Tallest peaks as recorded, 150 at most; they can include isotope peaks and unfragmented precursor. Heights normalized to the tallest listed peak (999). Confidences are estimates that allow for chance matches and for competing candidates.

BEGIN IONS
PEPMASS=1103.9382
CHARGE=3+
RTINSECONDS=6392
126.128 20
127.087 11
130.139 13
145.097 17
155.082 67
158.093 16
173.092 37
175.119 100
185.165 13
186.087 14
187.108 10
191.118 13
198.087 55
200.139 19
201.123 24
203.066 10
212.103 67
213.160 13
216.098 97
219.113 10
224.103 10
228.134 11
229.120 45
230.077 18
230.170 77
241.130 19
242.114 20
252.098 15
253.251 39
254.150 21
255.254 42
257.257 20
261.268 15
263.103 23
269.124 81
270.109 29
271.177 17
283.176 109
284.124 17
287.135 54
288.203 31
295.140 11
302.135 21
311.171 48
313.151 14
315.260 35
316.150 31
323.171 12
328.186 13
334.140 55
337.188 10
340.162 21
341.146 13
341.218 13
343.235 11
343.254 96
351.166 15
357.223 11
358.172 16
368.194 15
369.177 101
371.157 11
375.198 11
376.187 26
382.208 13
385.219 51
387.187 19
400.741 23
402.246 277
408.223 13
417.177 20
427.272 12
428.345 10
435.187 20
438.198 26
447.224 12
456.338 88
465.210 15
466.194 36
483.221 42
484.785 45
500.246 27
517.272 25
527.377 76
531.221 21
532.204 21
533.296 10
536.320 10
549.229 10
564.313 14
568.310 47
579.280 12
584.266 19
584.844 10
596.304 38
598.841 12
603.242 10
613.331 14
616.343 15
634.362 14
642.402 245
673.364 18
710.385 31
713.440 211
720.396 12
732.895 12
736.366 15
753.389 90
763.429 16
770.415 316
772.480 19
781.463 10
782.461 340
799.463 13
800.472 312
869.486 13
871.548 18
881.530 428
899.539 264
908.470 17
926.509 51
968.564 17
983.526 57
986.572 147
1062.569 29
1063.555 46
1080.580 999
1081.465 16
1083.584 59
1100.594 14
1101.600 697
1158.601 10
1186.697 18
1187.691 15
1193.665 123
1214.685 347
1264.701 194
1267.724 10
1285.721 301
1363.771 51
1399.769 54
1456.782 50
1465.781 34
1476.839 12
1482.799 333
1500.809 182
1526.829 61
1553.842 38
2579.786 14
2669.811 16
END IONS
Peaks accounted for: y1 (175.119) | y2 (288.203) | y3 (402.246) | y4 (517.272) | y5 (616.343) | y6 (673.364) | y6²⁺ (337.188) | y7 (770.415) | y8 (869.486) | y9 (926.509) | y10 (983.526) | y11 (1080.580) | y12 (1193.665) | y13 (1264.701) | y14 (1363.771) | b1 (343.254) | b2 (456.338) | b3 (527.377) | b4 (642.402) | b5 (713.440) | b6 (800.472) | b7 (899.539) | b8 (986.572) | b9 (1101.600) | b10 (1214.685) | b11 (1285.721) | b12 (1399.769) | b13 (1500.809) | y1-NH3 (158.093) | y2-NH3 (271.177) | y3-NH3 (385.219) | y4-NH3 (500.246) | y7-NH3 (753.389) | y11-H2O (1062.569) | y11-NH3 (1063.555) | b6-H2O (782.461) | b7-H2O (881.530) | b8-H2O (968.564) | b9-H2O (1083.584) | b13-H2O (1482.799) | b14-H2O (1553.842) | a1 (315.260) | a2 (428.345) | a6 (772.480) | a7 (871.548) | int. PG-CO (127.087) | int. TA-CO (145.097) | int. PG (155.082) | int. TA (173.092) | int. LV-CO (185.165) | int. AN (186.087) | int. SV (187.108) | int. AF-CO (191.118) | int. NT-H2O (198.087) | int. NL-CO (200.139) | int. DI-CO (201.123) | int. SD (203.066) | int. PGG (212.103) | int. LV (213.160) | int. NT (216.098) | int. AF (219.113) | int. NL (228.134) | int. DI (229.120) | int. DN (230.077) | int. GVP (254.150) | int. FD (263.103) | int. ANT-H2O (269.124) | int. VSD-H2O (284.124) | int. ANT (287.135) | int. VSD (302.135) | int. PGGV (311.171) | int. SDI (316.150) | int. DLV (328.186) | int. AFD (334.140) | int. ANTA (358.172) | int. PGVD (369.177) | int. FDL (376.187) | int. SDIA (387.187) | int. PGGVP (408.223) | int. TAFD (435.187) | int. AFDL (447.224) | int. PGVDN (483.221) | int. PGVDNL (596.304) | cleaved tag (230.170) | tag reporter (126.128) | tag reporter (130.139)
Top hit: [TMT6plex]-IIADASVSDIANTAFDLVALPGGVPGVDNLR - secure, 99%
Modifications: a TMT 6/10/11-plex tag on the N-terminus
Precursor mass error: +3.3 ppm
Bond coverage: 27 of 30
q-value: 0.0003
Protein match: Protein DJ-1 B (KIW84_056706, A0A9D4X3Y5)
Protein positions: 97-127
Taxon: Pisum sativum
Precursor neutral mass: 3308.793 Da

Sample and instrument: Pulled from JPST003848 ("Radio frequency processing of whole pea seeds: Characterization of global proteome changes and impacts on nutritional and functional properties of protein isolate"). The specimen is from Lathyrus oleraceus subsp. oleraceus. Conditions of this sample: material: seed protein isolate. enzyme=trypsin. For these measurements the instrument was Q Exactive.